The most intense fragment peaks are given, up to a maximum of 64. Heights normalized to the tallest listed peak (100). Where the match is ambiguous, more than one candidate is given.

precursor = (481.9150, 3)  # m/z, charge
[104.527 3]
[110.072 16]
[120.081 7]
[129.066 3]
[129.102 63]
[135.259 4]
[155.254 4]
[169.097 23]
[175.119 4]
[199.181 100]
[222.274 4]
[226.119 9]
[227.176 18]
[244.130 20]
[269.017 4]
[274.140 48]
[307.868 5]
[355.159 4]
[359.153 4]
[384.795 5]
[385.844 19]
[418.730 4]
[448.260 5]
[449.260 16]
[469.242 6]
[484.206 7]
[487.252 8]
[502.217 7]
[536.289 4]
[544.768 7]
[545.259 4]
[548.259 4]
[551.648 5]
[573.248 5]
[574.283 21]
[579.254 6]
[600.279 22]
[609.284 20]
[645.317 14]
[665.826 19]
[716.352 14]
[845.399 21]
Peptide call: LIEDKEAAGDKPAS [high]
Theoretical neutral mass: 1442.7253 Da | Matched intensity: 62% | Protein match: ATPase AAA-2 domain protein (Pden_4012, A1B984) | Protein positions: 940-953 | Residues whose order the peaks leave open: G9-K11, P12-S14
Peak assignments:
int. AG	129.066
int. PA	169.097
a2	199.181
b2	227.176
int. DK	244.130
y3	274.140
y10 2+	487.252
int. EDKE	502.217
y11 2+	544.768
y6	574.283
y12-H2O 2+	600.279
y12 2+	609.284
y7	645.317
y13 2+	665.826
y8	716.352
y9	845.399

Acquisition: Sample: Paracoccus denitrificans SD1. The sample: material: cells. The sample was digested using trypsin. For these measurements the instrument was Orbitrap Exploris 480 and fragmentation was done by HCD.